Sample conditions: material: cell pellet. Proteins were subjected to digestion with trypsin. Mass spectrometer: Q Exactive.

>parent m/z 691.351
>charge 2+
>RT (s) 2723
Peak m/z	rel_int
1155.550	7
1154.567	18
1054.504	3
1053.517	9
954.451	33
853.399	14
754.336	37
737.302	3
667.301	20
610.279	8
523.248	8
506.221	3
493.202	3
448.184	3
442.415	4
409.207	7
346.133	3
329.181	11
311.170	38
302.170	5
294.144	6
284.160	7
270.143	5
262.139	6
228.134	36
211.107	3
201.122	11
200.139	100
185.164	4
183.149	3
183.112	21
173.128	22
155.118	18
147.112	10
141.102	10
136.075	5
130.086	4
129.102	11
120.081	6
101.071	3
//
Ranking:
- NITVTVSGSNFDK | 99%
Calculated mass: 1380.6885 Da
Share of listed intensity explained: 86%
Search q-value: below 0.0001
What each peak is: y(1) at 147.112, y(2) at 262.139, y(3) at 409.207, y(4) at 523.248, y(5) at 610.279, y(6) at 667.301, y(7) at 754.336, y(8) at 853.399, y(9) at 954.451, y(10) at 1053.517, y(11) at 1154.567, b(2) at 228.134, b(3) at 329.181, y(1)-H2O at 129.102, y(1)-NH3 at 130.086, y(4)-NH3 at 506.221, y(7)-NH3 at 737.302, b(2)-NH3 at 211.107, b(3)-H2O at 311.170, a(2) at 200.139, int TV-CO at 173.128, int TV-H2O at 183.112, int TV at 201.122, int TVT-H2O at 284.160, int TVT at 302.170, int SGSN at 346.133, immonium F at 120.081